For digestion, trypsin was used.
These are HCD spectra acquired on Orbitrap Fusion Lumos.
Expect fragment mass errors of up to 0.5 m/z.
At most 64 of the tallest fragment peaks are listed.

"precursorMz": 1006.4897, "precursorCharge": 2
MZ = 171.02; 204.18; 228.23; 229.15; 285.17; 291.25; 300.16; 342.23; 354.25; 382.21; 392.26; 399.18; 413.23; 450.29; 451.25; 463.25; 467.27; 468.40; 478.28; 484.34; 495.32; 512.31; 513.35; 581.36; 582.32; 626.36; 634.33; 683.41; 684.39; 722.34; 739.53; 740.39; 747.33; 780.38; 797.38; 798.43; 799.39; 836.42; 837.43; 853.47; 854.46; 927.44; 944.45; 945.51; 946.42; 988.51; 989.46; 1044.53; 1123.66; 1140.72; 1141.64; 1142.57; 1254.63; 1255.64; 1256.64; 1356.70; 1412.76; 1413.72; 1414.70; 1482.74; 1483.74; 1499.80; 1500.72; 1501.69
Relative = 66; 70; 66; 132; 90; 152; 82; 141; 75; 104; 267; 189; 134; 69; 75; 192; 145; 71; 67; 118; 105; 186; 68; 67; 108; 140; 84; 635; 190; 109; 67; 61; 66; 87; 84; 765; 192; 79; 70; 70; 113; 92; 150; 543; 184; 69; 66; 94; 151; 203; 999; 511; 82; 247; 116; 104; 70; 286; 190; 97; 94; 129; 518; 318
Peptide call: VANNLSGTNPVFN[Deamidated]GYATSGK
Estimated probability: 95%
Alternative assignments: none
Modifications: deamidation on N13 | Molecular formula: C87H134N24O31 | Precursor error: +0.1 ppm | Matched intensity: 77% | Bonds covered: 17 of 19 | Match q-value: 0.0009 | Order taken from the database: V1-A2, G19-K20
What each peak is: 1141.64 -> y11, 798.43 -> y8, 683.41 -> y7, 945.51 -> y9, 1500.72 -> y15, 1142.57 -> y11 13C, 1501.69 -> y15 13C, 1413.72 -> y14, 392.26 -> y4, 1255.64 -> y12, 799.39 -> y8 13C, 463.25 -> y5, 1414.70 -> y14 13C, 684.39 -> y7 13C, 399.18 -> b4, 512.31 -> b5, 946.42 -> y9 13C, 291.25 -> y3, 1123.66 -> y11-H2O, 626.36 -> y6, 484.34 -> a5, 1256.64 -> y12 13C, 854.46 -> b9-NH3, 582.32 -> b6-NH3, 495.32 -> b5-NH3, 1356.70 -> y13, 382.21 -> b4-NH3, 1482.74 -> y15-H2O, 1044.53 -> y10, 927.44 -> y9-H2O, 285.17 -> b3, 780.38 -> y8-H2O, 204.18 -> y2, 853.47 -> b9-H2O, 513.35 -> b5 13C, 581.36 -> b6-H2O, 739.53 -> b8-H2O, 171.02 -> b2